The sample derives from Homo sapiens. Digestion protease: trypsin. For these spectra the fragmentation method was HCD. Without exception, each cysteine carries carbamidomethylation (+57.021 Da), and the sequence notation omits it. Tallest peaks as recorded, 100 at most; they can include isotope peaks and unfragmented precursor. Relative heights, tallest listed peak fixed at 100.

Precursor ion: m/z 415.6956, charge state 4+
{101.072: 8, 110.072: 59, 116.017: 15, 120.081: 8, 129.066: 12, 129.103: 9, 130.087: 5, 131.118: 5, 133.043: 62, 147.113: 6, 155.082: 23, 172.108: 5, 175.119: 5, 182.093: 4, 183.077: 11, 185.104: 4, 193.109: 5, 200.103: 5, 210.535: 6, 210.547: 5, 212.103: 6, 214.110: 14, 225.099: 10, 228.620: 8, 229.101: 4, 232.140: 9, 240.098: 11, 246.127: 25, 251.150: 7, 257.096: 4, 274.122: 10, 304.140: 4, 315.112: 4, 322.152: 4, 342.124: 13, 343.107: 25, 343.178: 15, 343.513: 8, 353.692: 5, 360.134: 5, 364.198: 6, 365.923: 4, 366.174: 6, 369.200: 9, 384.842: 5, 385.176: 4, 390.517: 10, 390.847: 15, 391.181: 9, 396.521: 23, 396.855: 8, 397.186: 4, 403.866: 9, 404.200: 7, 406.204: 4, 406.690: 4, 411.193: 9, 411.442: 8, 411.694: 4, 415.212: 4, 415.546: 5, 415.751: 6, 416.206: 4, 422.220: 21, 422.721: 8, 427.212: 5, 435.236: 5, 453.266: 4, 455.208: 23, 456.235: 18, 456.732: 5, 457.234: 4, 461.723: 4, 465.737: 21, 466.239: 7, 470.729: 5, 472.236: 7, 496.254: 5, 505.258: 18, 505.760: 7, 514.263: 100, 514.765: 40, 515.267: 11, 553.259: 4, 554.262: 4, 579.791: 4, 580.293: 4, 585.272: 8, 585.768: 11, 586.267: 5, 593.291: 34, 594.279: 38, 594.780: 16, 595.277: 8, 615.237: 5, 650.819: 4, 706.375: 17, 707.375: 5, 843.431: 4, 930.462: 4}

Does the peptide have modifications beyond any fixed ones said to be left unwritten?
No modifications to list.

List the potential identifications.
QACICPSHLHSHGR 0.99

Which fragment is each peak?
101.072: a1, 110.072: Imm-H, 133.043: Imm-C(cam), 172.108: a2, 175.119: y1, 182.093: b2-H2O, 183.077: b2-NH3, 185.104: y3²⁺, 200.103: b2, 225.099: SH internal, 228.620: y4²⁺, 232.140: y2, 246.127: CI-CO internal, 251.150: HL internal, 274.122: CI internal, 304.140: PSH-H2O internal, 322.152: PSH internal, 342.124: b3-H2O, 343.107: b3-NH3, 343.178: y9³⁺, 343.513: y9³⁺ M+1, 353.692: y6²⁺, 360.134: b3, 365.923: y12⁴⁺, 366.174: y12⁴⁺ M+1, 369.200: y3, 396.521: y10³⁺, 396.855: y10³⁺ M+1, 397.186: y10³⁺ M+2, 411.193: precursor-H2O⁴⁺, 411.442: precursor-NH3⁴⁺, 411.694: precursor-NH3⁴⁺ M+1, 422.220: y7²⁺, 422.721: y7²⁺ M+1, 435.236: PSHL internal, 455.208: b4-H2O, 456.235: y4, 465.737: y8²⁺, 466.239: y8²⁺ M+1, 505.258: y9-H2O²⁺, 505.760: y9-H2O²⁺ M+1, 514.263: y9²⁺, 514.765: y9²⁺ M+1, 515.267: y9²⁺ M+2, 585.272: y10-H2O²⁺, 585.768: y10-NH3²⁺, 586.267: y10-NH3²⁺ M+1, 593.291: y5, 594.279: y10²⁺, 594.780: y10²⁺ M+1, 595.277: y10²⁺ M+2, 615.237: b5-H2O, 650.819: y11²⁺, 706.375: y6, 707.375: y6 M+1, 843.431: y7, 930.462: y8